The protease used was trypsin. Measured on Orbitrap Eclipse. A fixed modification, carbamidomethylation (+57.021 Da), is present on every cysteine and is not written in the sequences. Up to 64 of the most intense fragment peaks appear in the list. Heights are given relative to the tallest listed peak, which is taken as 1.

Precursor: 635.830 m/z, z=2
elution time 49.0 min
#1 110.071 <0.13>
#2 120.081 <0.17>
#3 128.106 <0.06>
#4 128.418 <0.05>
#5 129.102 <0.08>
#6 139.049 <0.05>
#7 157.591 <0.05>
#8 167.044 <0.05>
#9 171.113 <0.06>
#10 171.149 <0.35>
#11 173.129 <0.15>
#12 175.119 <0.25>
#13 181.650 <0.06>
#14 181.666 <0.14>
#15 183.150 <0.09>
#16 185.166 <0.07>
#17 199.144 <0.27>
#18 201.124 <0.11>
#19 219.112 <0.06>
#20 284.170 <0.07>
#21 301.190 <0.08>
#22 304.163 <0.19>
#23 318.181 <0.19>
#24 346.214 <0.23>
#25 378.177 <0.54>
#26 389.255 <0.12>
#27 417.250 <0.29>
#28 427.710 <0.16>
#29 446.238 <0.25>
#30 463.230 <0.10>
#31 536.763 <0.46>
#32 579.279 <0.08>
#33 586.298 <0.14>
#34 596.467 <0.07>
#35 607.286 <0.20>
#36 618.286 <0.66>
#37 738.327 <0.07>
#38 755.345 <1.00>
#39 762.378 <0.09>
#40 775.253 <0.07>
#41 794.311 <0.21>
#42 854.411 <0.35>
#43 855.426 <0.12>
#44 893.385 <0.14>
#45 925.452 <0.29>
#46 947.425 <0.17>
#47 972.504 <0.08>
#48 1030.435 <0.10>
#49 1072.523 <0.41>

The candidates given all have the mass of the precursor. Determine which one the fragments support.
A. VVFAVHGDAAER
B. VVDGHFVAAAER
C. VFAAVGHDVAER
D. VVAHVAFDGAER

A, VVFAVHGDAAER. Counting the matched b and y ions gives 16 for A, 7 for B, 4 for C and 6 for D.

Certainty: 99%
Peak labels:
755.345,y7
618.286,y6
378.177,y7^2
536.763,y10^2
1072.523,y10
171.149,a2
854.411,y8
925.452,y9
417.250,b4
199.144,b2
446.238,y4
175.119,y1
346.214,b3
318.181,int VFA
304.163,y2
120.081,immonium F
427.710,y8^2
586.298,y11^2
110.071,immonium H
389.255,a4
463.230,y9^2
219.112,int FA
171.113,int AV